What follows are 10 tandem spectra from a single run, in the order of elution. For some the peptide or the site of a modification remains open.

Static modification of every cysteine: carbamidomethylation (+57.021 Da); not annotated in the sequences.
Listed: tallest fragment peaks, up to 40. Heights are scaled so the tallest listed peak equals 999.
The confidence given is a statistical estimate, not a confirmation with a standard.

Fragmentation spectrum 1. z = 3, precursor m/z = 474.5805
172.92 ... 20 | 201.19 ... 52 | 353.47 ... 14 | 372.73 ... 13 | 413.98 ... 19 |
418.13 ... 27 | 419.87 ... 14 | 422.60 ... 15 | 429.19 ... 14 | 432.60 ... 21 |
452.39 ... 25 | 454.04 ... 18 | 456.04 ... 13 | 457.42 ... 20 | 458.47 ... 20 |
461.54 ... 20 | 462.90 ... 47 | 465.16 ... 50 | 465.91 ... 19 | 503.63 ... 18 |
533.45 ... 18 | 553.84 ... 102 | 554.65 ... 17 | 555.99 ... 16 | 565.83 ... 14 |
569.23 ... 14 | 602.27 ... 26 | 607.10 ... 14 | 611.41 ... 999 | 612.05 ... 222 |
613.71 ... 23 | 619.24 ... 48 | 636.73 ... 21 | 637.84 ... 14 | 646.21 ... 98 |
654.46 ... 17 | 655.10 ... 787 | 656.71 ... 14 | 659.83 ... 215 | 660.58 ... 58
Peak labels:
- b2, 201.19
- y4-H2O, 418.13
- y8-H2O²⁺, 452.39
- y10²⁺, 553.84
- b6, 602.27
- y11²⁺, 611.41
- y12-H2O²⁺ or y12-NH3²⁺, 646.21
- y12²⁺, 655.10
Proposed peptide: LSDGQTDRISTTK, probability 95%
Formula: C57H100N18O24
Measured neutral mass: 1420.720 Da

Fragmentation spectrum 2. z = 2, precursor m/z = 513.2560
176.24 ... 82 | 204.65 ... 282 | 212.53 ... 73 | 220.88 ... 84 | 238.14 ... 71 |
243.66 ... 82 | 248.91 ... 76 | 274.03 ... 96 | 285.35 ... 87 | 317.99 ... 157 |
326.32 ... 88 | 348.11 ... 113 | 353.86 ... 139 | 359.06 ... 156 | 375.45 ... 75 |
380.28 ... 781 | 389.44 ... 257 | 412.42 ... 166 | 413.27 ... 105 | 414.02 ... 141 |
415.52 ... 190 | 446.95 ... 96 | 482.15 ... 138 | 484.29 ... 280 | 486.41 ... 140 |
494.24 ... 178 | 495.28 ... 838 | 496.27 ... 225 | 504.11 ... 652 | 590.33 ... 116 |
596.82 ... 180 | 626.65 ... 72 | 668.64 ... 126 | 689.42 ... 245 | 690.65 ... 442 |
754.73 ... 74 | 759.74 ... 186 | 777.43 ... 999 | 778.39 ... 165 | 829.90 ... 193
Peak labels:
- b2, 248.91
- y3, 375.45
- y7-H2O²⁺, 380.28
- y7²⁺, 389.44
- b5-H2O, 486.41
- y6, 690.65
- y7, 777.43
- y7 13C, 778.39
Proposed peptide: FTSPAFEAR, probability 40%
Measured neutral mass: 1024.497 Da

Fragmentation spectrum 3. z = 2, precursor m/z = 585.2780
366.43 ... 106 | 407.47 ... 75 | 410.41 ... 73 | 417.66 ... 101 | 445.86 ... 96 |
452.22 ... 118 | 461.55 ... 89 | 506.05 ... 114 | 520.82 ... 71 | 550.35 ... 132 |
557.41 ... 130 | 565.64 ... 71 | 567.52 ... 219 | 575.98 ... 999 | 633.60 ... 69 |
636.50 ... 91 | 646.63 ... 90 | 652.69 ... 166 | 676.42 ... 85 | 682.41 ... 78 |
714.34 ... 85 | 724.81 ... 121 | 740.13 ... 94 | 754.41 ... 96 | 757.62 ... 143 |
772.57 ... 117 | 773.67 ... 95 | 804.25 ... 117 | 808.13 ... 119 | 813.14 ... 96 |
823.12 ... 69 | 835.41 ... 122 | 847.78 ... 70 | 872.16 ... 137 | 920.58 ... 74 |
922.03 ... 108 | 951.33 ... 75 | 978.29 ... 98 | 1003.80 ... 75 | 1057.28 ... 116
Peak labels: none
Proposed peptide: unassigned
Measured neutral mass: 1168.541 Da

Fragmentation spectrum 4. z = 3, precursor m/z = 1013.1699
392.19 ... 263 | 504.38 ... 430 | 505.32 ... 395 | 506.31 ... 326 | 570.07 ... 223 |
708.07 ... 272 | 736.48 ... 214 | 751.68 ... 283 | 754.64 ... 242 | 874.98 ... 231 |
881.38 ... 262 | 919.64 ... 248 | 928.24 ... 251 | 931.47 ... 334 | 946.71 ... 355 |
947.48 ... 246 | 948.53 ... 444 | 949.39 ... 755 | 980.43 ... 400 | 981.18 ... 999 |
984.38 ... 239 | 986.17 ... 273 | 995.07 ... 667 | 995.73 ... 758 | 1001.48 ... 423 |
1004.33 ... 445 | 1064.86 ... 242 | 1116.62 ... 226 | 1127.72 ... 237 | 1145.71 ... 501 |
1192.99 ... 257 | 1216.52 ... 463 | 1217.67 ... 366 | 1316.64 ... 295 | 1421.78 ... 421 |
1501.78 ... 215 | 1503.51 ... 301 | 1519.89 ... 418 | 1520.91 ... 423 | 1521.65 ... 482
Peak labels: none
Proposed peptide: none found
Measured neutral mass: 3036.488 Da

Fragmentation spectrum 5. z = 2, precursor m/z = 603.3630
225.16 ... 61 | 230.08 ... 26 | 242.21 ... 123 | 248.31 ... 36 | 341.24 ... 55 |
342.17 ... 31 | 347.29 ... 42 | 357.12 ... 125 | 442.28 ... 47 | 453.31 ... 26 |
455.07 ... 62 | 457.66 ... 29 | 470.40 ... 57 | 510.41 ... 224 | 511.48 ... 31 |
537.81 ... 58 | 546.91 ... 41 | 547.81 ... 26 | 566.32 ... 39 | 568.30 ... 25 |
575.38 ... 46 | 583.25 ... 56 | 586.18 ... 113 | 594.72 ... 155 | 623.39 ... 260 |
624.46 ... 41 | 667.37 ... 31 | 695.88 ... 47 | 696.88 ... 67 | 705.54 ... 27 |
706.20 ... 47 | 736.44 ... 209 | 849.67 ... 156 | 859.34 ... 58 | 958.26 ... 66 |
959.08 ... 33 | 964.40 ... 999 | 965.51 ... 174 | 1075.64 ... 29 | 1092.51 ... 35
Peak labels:
- b2-NH3, 225.16
- y2-H2O, 230.08
- b2, 242.21
- y2, 248.31
- y3, 347.29
- b3, 357.12
- a4, 442.28
- b4-NH3, 453.31
- b4, 470.40
- y4, 510.41
- y4 13C, 511.48
- y9²⁺, 546.91
- b5-NH3, 566.32
- b5, 583.25
- y5, 623.39
- y5 13C, 624.46
- y6, 736.44
- y7, 849.67
- b7, 859.34
- y8, 964.40
- y8 13C, 965.51
- y9-NH3, 1075.64
- y9, 1092.51
Proposed peptide: LQDLLIYVTK, probability 98%
Formula: C57H96N12O16
Species: Anaerotignum neopropionicum
Measured neutral mass: 1204.711 Da

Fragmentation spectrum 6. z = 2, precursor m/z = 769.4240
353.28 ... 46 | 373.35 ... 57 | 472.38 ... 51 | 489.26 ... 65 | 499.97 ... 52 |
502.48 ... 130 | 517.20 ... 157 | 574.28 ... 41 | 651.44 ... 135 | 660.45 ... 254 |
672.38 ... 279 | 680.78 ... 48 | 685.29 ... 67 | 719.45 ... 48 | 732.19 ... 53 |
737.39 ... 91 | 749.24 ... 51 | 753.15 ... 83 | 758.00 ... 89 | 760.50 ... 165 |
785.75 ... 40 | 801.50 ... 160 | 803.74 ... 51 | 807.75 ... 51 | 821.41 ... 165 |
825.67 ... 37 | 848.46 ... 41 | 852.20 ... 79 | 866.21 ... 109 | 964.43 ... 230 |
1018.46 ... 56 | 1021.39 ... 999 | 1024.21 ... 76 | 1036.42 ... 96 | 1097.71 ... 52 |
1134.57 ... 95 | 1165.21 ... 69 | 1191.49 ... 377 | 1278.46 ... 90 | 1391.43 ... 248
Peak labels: none
Proposed peptide: no reliable match
Measured neutral mass: 1536.833 Da

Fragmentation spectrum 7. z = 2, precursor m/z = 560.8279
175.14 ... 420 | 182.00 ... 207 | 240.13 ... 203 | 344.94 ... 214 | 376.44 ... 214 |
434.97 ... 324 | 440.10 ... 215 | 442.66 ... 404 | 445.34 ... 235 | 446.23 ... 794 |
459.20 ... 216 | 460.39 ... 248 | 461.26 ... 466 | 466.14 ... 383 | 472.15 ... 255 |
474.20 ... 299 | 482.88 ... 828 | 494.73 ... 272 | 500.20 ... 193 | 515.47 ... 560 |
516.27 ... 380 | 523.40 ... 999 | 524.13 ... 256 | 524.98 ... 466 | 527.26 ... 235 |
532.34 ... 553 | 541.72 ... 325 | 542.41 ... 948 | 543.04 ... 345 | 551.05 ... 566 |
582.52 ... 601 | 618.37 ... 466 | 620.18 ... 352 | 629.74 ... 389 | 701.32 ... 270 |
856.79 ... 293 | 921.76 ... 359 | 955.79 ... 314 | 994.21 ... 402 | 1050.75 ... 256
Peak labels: none
Proposed peptide: not identified
Measured neutral mass: 1119.641 Da

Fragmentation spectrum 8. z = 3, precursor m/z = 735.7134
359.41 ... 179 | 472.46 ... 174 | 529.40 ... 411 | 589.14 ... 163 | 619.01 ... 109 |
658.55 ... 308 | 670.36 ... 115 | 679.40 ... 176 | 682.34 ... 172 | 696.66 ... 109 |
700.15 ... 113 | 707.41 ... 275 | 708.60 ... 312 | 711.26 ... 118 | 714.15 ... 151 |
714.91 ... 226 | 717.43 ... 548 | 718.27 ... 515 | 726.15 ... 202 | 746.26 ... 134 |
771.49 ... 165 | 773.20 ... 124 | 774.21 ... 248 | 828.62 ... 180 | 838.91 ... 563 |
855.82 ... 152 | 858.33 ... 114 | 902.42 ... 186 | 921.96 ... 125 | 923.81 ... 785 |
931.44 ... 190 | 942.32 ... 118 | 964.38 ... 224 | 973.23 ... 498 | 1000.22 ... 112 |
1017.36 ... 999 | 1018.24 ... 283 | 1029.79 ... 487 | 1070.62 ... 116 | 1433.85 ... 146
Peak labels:
- b5, 658.55
- y6, 670.36
- b6, 771.49
- y14²⁺, 774.21
- b7, 858.33
- b17²⁺ or b8, 973.23
- b18²⁺, 1029.79
Proposed peptide: RPYQIISDSSCDIAPELIK, probability 60%
Measured neutral mass: 2204.118 Da

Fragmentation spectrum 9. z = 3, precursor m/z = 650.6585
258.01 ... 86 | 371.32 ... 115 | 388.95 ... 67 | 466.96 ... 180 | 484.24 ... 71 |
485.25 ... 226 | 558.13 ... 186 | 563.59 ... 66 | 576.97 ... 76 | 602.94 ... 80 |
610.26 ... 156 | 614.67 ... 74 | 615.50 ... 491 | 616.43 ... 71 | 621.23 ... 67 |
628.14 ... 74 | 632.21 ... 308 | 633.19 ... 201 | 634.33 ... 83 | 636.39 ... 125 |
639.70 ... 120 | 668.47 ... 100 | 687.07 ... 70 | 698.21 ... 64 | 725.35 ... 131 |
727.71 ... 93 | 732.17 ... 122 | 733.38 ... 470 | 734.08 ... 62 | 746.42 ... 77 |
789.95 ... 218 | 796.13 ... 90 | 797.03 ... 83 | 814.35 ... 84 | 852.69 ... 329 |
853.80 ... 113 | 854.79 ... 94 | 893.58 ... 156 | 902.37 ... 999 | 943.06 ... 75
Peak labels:
- y8²⁺, 466.96
- b4, 485.25
- y11-H2O²⁺, 610.26
- y13²⁺, 733.38
- b15²⁺, 852.69
- b16-H2O²⁺, 893.58
- b16²⁺, 902.37
Proposed peptide: ENLKEVM[+15.9949]TGGNPDRFVK, probability 45%
Measured neutral mass: 1948.954 Da

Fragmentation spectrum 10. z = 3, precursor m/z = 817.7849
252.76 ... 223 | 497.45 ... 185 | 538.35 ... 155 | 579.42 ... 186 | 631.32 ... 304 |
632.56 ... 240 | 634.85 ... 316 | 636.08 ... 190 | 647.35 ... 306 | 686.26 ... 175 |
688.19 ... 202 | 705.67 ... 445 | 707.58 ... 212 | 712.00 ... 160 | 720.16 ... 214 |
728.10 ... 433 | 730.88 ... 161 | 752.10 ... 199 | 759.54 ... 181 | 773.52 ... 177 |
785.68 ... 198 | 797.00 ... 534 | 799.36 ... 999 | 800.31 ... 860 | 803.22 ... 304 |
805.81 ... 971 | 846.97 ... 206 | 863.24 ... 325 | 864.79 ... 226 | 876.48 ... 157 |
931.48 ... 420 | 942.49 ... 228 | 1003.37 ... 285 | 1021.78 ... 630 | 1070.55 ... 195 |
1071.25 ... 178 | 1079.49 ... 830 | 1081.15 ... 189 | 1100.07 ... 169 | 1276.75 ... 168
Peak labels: none
Proposed peptide: none found
Measured neutral mass: 2450.333 Da

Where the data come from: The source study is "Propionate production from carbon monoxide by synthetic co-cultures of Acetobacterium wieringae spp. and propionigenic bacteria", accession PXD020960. The study covers Acetobacterium wieringae and Anaerotignum neopropionicum DSM 3847. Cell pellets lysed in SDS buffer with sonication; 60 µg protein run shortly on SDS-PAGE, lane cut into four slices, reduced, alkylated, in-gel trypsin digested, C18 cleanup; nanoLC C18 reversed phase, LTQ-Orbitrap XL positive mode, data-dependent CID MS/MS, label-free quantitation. Experimental condition: strain: Acetobacterium wieringae strain JM + Anaerotignum neopropionicum DSM 3847; material: cell pellet; treatment: carbon monoxide with 20 mM acetate; medium: basal medium with 1 mM formate, 0.1 g/L yeast extract, 20 mM acetate, CO/N2/CO2 (50:30:20) headspace; time: day 15; extract: SDS lysate, in-gel trypsin digest; fraction: gel slice 2. Protease: trypsin. Fragmentation used: CID. MS2 resolution: low (0.5 m/z tolerance).